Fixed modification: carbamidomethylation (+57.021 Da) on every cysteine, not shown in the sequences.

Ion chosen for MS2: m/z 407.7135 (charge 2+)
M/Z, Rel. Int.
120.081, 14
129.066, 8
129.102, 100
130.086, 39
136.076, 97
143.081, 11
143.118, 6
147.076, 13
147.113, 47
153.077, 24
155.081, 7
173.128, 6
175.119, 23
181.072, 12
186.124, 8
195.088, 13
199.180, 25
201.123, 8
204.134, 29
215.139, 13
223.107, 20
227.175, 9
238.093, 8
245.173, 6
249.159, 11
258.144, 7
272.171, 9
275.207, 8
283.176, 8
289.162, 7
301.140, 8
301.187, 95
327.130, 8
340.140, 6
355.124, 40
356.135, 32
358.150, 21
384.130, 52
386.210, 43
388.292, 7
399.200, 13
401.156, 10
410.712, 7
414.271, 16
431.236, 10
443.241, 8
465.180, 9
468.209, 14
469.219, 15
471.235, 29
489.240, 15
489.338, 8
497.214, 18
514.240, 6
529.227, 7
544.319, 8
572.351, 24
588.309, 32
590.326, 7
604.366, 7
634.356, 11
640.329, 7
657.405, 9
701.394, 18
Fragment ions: y1 147.11; y2 204.13; y3 301.19; y4 414.27; y6 634.36; b1 181.07; b2 238.09; b3 401.16; b4 514.24; y1-H2O 129.10; y1-NH3 130.09; y2-H2O 186.12; y3-H2O 283.18; a1 153.08; precursor-NH3++ 399.20; Imm-Y 136.08
Best match: [+43.0058]-HGYIPGK
Posterior probability: 0.90
Molecular formula: C37H55N11O10
Precursor error: -1.1 ppm
Bonds covered: 6 of 6
Taxon: Homo sapiens
Measured neutral mass: 813.412 Da

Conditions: Sample origin: Homo sapiens. LX-2 cells or lysates labeled with DP-PT probe (±DP competitor), UV 365 nm crosslinking, click chemistry with biotin-PEG4-azide, streptavidin pull-down, SDS-PAGE, in-gel digestion, nanoLC-MS/MS on Q Exactive Plus. Sample details: strain: LX-2; material: hepatic stellate cells (live-cell labeling); comparison: 20 µM DP-PT probe versus 20 µM DP-PT probe plus 100 µM DP. Protease for the digest: trypsin. Fragmented using HCD.